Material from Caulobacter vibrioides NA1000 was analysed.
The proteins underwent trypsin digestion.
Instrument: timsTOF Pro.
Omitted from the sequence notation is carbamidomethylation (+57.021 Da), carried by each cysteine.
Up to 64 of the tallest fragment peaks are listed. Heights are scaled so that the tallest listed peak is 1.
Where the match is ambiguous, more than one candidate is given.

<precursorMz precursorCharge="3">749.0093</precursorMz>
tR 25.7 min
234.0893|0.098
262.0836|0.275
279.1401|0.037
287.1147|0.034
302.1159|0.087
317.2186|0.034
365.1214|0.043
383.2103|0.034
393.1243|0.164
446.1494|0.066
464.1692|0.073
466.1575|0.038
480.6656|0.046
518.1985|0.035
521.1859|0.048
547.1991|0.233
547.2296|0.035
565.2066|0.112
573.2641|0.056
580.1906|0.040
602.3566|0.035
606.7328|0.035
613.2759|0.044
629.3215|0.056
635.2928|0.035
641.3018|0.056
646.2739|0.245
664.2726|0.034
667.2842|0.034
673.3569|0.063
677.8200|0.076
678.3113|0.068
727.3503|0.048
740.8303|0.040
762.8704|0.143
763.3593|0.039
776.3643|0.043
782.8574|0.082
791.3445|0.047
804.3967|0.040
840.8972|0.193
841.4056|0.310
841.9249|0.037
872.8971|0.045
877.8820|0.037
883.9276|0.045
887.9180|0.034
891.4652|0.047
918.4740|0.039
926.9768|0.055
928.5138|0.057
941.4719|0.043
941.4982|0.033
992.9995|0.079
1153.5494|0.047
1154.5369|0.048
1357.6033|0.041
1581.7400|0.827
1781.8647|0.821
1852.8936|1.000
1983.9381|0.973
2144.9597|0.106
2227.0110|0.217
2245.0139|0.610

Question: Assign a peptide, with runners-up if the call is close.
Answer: TCMATVGAVSNPDHMNQNLGK, probability 0.99

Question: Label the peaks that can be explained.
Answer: 317.2186 [y3], 673.3569 [y6], 804.3967 [y7], 941.4719 [y8], 1153.5494 [y10], 677.8200 [y12^2], 727.3503 [y13^2], 762.8704 [y14^2], 1581.7400 [y15], 840.8972 [y16^2], 1781.8647 [y17], 1852.8936 [y18], 1983.9381 [y19], 262.0836 [b2], 393.1243 [b3], 464.1692 [b4], 565.2066 [b5], 664.2726 [b6], 782.8574 [y15-17^2], 446.1494 [b4-18], 547.1991 [b5-18], 646.2739 [b6-18], 234.0893 [a2], 2245.0139 [precursor], 841.4056 [y16^2 iso1]